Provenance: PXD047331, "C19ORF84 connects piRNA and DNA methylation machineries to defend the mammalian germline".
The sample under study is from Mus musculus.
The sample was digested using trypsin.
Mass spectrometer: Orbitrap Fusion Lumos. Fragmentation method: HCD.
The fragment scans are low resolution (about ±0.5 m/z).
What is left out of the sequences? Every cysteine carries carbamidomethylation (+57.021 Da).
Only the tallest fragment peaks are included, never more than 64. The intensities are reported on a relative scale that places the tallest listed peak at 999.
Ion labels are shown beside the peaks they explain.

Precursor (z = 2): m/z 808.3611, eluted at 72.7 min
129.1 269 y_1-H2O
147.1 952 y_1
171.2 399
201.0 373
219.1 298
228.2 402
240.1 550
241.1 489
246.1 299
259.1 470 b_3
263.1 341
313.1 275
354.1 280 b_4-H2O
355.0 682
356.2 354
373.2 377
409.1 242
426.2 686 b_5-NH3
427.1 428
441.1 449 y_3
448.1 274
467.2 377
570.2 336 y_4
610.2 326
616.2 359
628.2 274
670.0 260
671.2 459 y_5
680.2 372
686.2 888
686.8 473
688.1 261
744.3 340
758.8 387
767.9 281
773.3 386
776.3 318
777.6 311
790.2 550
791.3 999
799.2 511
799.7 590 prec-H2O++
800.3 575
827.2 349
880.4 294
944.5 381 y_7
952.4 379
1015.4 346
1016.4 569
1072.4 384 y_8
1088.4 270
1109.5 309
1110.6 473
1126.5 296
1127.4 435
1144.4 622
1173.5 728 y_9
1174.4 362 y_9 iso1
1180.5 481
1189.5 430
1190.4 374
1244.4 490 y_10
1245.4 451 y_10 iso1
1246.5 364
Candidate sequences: {"GNSLATQCLTEM(ox)M(ox)K": 0.99}
Modifications: oxidation on M12 and oxidation on M13 | Elemental formula: C63H110N18O25S3 | Calculated monoisotopic mass: 1614.7052 Da | Precursor mass error: +1.5 ppm | Share of listed intensity explained: 27% | Cleavages seen: 9 of 13 | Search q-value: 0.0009 | Source protein: Ras GTPase-activating protein 2 (Rasa2, P58069) | Residues: 397-410 | Observed mass: 1614.708 Da